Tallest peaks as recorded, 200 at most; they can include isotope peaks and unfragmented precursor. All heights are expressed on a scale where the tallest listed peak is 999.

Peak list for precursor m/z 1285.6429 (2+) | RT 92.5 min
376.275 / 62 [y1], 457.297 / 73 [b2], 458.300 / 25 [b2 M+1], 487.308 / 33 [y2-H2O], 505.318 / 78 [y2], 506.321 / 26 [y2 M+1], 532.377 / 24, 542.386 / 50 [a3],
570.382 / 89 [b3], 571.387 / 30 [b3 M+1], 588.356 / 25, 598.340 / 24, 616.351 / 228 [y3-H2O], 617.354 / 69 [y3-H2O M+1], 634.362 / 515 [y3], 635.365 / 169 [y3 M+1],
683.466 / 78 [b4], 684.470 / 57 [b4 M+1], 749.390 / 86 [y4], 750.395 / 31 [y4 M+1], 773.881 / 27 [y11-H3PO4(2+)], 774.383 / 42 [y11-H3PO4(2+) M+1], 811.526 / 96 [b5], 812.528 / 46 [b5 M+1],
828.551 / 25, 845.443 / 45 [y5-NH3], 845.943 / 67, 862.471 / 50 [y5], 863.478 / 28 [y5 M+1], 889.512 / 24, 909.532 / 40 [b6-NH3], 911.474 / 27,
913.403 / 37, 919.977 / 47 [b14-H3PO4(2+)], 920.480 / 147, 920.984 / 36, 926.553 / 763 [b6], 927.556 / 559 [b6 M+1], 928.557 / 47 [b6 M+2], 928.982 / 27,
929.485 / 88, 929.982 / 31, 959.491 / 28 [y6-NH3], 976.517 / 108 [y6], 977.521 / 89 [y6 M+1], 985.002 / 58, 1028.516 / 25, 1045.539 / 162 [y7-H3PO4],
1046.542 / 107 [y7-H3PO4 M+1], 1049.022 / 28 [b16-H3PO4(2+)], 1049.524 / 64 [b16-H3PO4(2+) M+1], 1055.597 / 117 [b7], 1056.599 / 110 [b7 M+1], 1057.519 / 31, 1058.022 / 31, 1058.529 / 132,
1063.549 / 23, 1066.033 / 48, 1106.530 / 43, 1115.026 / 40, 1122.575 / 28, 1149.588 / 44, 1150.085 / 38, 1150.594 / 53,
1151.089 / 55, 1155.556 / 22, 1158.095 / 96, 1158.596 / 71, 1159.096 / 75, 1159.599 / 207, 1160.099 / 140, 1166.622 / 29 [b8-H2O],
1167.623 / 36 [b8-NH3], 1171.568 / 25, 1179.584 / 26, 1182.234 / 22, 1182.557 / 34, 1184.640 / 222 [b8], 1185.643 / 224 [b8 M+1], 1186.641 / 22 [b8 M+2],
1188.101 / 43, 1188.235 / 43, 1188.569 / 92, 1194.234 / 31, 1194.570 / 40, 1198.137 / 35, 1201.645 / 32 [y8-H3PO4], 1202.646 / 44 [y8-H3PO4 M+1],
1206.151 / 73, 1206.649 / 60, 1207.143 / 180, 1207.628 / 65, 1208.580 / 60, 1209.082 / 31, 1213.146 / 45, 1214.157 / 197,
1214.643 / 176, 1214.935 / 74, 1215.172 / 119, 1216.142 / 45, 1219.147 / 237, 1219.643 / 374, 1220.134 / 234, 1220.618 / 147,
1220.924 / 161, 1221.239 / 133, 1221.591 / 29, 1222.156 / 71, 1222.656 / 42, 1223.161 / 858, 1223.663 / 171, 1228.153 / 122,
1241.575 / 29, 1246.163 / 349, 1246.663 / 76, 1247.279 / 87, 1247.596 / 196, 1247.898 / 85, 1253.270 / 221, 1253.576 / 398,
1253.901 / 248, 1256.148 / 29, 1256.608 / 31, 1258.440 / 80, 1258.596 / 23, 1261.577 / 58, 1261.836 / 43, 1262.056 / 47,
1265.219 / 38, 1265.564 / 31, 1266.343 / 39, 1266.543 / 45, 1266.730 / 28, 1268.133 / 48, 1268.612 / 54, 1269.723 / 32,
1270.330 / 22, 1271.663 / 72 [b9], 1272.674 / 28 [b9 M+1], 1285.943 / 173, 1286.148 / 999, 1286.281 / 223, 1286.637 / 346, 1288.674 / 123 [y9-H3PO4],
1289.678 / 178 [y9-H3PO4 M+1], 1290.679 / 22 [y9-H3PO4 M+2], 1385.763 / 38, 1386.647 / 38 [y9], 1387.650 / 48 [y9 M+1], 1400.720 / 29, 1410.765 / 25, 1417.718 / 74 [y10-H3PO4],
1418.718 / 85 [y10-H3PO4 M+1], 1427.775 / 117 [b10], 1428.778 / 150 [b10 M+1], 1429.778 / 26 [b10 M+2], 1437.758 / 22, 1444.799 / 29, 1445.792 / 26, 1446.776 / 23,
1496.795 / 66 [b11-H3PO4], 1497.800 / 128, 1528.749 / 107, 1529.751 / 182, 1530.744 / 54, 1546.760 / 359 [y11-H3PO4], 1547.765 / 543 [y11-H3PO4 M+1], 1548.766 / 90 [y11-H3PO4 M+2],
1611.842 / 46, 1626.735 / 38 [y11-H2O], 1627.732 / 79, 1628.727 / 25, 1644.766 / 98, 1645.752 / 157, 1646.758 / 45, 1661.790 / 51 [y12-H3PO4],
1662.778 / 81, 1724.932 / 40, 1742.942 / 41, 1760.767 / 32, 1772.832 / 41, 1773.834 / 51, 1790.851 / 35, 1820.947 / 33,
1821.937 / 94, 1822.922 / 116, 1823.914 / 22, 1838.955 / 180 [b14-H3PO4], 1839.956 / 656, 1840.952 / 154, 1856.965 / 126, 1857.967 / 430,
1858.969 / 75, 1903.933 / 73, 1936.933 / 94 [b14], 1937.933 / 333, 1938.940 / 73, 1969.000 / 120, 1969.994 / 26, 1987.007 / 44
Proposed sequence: [TMT6plex]-LNILQDEESRS[Phospho]NIDEEK[TMT6plex], 99%
Modifications: a TMT 6/10/11-plex tag on the N-terminus, phosphorylation on S11 and a TMT 6/10/11-plex tag on K17; Molecular formula: C99[13C]8H179N26[15N]2O42P; Theoretical neutral mass: 2569.2678 Da; Intensity explained: 35%; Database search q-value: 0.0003; Protein: Uncharacterized protein (PF3D7_1239800, Q8I525); Organism: Plasmodium falciparum

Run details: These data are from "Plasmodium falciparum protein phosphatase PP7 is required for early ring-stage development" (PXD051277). Taxonomy: Plasmodium falciparum 3D7. Conditions of this sample: strain: 3D7 DiCre PP7-HA:loxP; material: schizonts (saponin-lysed parasite pellet); medium: RPMI 1640 with Albumax II in human erythrocytes; extract: SMOAC phosphopeptide enrichment, basic reversed-phase fractionation; tmt channels: vehicle (DMSO) vs rapamycin-induced PP7 disruption, 5 each; fraction: fraction 4. Digestion of the proteins employed trypsin. Data were collected with CID fragmentation on Orbitrap Eclipse.